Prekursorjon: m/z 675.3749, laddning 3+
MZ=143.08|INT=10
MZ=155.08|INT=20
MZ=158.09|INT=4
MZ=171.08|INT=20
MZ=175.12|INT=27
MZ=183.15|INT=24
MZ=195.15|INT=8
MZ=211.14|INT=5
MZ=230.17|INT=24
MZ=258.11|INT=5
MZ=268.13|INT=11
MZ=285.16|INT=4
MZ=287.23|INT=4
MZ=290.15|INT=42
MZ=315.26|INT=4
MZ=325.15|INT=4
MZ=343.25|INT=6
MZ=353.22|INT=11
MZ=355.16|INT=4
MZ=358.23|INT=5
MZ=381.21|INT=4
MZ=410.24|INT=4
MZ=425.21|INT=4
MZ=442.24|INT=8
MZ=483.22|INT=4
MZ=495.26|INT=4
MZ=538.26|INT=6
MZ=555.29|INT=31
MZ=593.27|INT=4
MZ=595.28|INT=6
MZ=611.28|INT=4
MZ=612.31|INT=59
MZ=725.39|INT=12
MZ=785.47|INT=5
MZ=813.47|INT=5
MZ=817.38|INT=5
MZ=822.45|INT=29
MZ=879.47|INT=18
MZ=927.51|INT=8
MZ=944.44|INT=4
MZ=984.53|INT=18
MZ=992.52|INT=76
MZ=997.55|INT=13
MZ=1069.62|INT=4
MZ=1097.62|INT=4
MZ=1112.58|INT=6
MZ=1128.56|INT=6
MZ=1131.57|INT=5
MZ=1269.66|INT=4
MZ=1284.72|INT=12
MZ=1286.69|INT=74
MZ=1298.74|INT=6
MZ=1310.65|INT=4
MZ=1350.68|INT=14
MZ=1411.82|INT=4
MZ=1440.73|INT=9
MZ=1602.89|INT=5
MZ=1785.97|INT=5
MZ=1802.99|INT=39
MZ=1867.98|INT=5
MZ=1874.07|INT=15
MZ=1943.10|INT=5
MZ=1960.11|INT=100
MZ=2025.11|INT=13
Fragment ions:
ion	m/z
b10-H2O++	822.45
y1	175.12
intact tag	230.17
b7-CH4SO	1298.74
b1	358.23
y12-CH4SO	1602.89
b8-CH4SO	1411.82
y1-NH3	158.09
Sequences that fit:
* (+229.16)-QLEM(+15.99)EK(+229.16)EIVSSTR (60%)
Precursor neutral mass: 2023.103 Da

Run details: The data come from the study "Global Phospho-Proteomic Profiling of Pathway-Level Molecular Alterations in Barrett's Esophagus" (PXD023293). Species sampled: Homo sapiens. Conditions of this sample: material: esophageal biopsy; multiplexed: Barrett's esophagus, paired adjacent normal and non-Barrett's control biopsies. The protease used was trypsin. Acquired on Q Exactive HF-X. Charge deconvolution was applied to those fragments whose charge was readable.